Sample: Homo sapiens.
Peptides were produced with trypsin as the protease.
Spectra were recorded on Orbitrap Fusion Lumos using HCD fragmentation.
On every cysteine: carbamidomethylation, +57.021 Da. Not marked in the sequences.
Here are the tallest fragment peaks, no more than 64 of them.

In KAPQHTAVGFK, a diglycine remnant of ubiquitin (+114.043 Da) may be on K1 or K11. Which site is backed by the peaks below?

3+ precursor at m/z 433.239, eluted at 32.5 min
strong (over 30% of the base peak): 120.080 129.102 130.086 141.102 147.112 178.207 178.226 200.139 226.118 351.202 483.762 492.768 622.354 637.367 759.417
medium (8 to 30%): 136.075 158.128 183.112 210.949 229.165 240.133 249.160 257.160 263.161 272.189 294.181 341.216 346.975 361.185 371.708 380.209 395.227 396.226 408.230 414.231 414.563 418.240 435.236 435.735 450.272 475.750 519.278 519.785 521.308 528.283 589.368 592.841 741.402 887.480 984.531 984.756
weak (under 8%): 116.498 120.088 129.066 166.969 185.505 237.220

The modification sits at K1, so the peptide is K(gg)APQHTAVGFK. A modification at K1 accounts for y1 at 147.112, y9²⁺ at 492.768 and y7 at 759.417, whereas one at K11 does not.

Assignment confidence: confident, 99%
Ions assigned: Imm-F (120.080), y1-H2O (129.102), y1-NH3 (130.086), y1 (147.112), int. PQ (226.118), y2 (294.181), y3 (351.202), y7²⁺ (380.209), y8-H2O²⁺ (435.236), y8-NH3²⁺ (435.735), y4 (450.272), y9-H2O²⁺ (483.762), y9²⁺ (492.768), y10-H2O²⁺ (519.278), y5 (521.308), y10²⁺ (528.283), y6 (622.354), y7-H2O (741.402), y7 (759.417), y8 (887.480), y9 (984.531)